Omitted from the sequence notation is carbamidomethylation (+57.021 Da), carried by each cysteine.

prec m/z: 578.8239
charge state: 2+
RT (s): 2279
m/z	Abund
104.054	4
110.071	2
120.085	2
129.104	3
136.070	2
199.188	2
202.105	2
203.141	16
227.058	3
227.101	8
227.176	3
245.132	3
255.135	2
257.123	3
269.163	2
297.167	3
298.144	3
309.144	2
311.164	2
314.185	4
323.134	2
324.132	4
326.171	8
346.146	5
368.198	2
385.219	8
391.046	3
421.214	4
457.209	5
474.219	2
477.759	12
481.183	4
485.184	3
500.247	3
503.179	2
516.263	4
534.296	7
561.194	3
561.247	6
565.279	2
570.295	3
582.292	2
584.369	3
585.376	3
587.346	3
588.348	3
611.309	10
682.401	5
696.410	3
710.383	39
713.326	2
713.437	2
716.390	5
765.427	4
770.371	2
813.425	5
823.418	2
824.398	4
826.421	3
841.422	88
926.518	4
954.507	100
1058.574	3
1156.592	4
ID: KGQAPEVMIIA
Assignment confidence: 99%
PTMs: none
Bonds covered: 7 of 10
Observed mass: 1155.633 Da
Order not shown by the fragments: K1-Q3, P5-E6
Identified fragments:
104.054  M immonium
203.141  y(2)
227.101  int. PE
227.176  int. II
245.132  int. MI
257.123  int. GQA
314.185  b(3)
326.171  int. PEV
368.198  b(4)-NH3
385.219  b(4)
421.214  b(8)++
457.209  int. PEVM
477.759  b(9)++
534.296  b(10)++
570.295  int. PEVMI
611.309  b(6)
710.383  b(7)
813.425  a(8)
823.418  b(8)-H2O
824.398  b(8)-NH3
841.422  b(8)
926.518  a(9)
954.507  b(9)

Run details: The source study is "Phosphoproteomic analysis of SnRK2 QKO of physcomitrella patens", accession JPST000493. Sample conditions: organism: Physcomitrella patens. Digestion of the proteins employed trypsin. Source instrument: TripleTOF 5600.